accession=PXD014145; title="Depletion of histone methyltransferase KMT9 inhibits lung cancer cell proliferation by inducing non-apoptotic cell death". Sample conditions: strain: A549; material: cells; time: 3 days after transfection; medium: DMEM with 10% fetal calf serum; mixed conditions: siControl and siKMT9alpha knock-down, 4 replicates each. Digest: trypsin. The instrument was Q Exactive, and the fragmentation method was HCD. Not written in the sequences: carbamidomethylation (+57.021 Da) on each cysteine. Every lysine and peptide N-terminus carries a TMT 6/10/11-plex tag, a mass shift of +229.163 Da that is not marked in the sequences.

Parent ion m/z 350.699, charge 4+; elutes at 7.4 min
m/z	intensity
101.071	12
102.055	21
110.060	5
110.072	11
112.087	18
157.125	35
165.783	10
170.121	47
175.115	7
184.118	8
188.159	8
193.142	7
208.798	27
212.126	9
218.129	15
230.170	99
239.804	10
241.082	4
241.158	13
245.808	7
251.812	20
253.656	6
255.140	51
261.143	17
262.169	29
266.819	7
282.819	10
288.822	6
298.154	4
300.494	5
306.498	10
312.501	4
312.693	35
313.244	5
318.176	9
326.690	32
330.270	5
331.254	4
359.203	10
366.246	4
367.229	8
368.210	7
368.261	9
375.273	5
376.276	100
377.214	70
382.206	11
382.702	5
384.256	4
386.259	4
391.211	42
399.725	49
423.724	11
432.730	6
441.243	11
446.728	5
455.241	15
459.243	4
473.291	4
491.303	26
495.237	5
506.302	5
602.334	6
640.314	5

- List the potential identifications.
  HREEQDK 0.98

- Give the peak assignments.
  376.28 = y1, 491.30 = y2, 367.23 = b1, 184.12 = b1 2+, 262.17 = b2 2+, 175.12 = b2 3+, 326.69 = b3 2+, 218.13 = b3 3+, 391.21 = b4 2+, 261.14 = b4 3+, 455.24 = b5 2+, 473.29 = y2-H2O, 602.33 = y3-NH3, 506.30 = b2-NH3, 253.66 = b2-NH3 2+, 318.18 = b3-NH3 2+, 382.21 = b4-H2O 2+, 382.70 = b4-NH3 2+, 446.73 = b5-NH3 2+, 101.07 = immonium Q, 102.06 = immonium E, 110.07 = immonium H, 112.09 = immonium R-NH3, 230.17 = intact tag

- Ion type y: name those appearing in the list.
  y1 and y2.